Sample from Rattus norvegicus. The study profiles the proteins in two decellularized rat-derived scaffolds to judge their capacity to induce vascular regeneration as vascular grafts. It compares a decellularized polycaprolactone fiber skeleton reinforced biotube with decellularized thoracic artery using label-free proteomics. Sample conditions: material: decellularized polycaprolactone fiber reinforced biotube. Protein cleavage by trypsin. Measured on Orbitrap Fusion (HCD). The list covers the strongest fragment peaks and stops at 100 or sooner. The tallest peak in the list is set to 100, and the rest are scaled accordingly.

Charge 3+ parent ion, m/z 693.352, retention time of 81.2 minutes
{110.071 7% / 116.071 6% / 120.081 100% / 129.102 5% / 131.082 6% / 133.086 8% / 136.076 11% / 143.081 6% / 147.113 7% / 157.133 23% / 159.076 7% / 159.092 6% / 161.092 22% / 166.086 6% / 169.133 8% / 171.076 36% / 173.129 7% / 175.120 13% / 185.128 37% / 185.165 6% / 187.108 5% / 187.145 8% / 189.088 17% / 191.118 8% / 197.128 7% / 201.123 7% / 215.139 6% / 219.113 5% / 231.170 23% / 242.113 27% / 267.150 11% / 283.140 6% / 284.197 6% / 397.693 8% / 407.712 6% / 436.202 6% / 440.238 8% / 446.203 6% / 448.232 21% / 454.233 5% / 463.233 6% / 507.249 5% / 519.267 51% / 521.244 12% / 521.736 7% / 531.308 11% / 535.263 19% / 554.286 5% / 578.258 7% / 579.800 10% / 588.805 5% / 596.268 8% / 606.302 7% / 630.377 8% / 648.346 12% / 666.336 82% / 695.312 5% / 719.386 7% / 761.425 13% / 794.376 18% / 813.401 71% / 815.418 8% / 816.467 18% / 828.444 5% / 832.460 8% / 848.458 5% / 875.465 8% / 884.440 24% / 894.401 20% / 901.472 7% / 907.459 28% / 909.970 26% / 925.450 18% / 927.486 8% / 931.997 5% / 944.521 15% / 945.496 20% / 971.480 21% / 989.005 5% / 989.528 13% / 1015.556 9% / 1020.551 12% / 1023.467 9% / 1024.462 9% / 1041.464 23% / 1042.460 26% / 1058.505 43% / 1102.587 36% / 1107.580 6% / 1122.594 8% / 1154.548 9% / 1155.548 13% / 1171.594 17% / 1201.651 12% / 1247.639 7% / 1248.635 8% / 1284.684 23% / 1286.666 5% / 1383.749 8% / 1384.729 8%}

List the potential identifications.
TSAPNSHVLLSSAFFASWR, 0.99

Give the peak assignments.
110.071 → H immonium
120.081 → F immonium
131.082 → SA-CO internal
159.076 → SA internal
159.092 → W immonium
161.092 → a(2)
171.076 → b(2)-H2O
173.129 → LS-CO internal
175.120 → y(1)
189.088 → b(2)
191.118 → AF-CO internal
201.123 → LS internal
219.113 → AF internal
242.113 → b(3)-H2O
283.140 → APN internal
397.693 → b(8)++
448.232 → y(3)
454.233 → b(9)++
519.267 → y(4)
521.244 → y(9)-NH3++
535.263 → PNSHV internal
588.805 → b(12)-H2O++
648.346 → PNSHVL internal
666.336 → y(5)
695.312 → b(7)
794.376 → b(8)
813.401 → y(6)
884.440 → y(7)
907.459 → b(9)
909.970 → y(16)++
945.496 → y(17)++
971.480 → y(8)
989.005 → y(18)++
1020.551 → b(10)
1058.505 → y(9)
1107.580 → b(11)
1171.594 → y(10)
1247.639 → b(13)-H2O
1248.635 → b(13)-NH3
1284.684 → y(11)
1383.749 → y(12)

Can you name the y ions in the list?
y1, y3, y4, y5, y6, y7, y8, y9, y10, y11, y12, y16, y17 and y18.

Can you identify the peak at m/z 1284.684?
m/z 1284.684 is labelled y(11), which refers to the last 11 residues (LLSSAFFASWR), charge 1+.

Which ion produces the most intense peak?
Peak at m/z 120.081, assigned F immonium: the immonium ion of phenylalanine.